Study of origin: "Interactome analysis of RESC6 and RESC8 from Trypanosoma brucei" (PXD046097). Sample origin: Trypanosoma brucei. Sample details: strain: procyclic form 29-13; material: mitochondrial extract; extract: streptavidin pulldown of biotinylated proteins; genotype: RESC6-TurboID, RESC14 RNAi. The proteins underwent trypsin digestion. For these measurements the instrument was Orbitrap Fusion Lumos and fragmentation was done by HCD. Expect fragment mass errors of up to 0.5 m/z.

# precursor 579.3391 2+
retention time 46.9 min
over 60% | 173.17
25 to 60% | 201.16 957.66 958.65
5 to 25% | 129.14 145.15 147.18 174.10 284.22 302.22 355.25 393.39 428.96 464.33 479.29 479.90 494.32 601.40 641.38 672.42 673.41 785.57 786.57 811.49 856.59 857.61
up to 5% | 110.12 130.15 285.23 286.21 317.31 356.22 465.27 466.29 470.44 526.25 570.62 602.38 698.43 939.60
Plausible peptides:
1. TVTALAHFGLK: high
Elemental formula: C54H88N14O14
Calculated mass: 1156.6604 Da
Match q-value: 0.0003
Source protein: RNA-editing substrate-binding complex 6 protein domain-containing protein (Tb05.26K5.120, Q57ZX7)
Location: 375-385
Protein's organism: Trypanosoma brucei
Residues the ladder does not order: T1-V2, G9-L10
Explained peaks:
147.18 → y1
317.31 → y3
464.33 → y4
601.40 → y5
672.42 → y6
785.57 → y7
393.39 → y7++
856.59 → y8
428.96 → y8++
957.66 → y9
479.29 → y9++
201.16 → b2
302.22 → b3
129.14 → y1-H2O
939.60 → y9-H2O
284.22 → b3-H2O
355.25 → b4-H2O
173.17 → a2
110.12 → imm H
465.27 → y4 13C
602.38 → y5 13C
673.41 → y6 13C
786.57 → y7 13C
857.61 → y8 13C
958.65 → y9 13C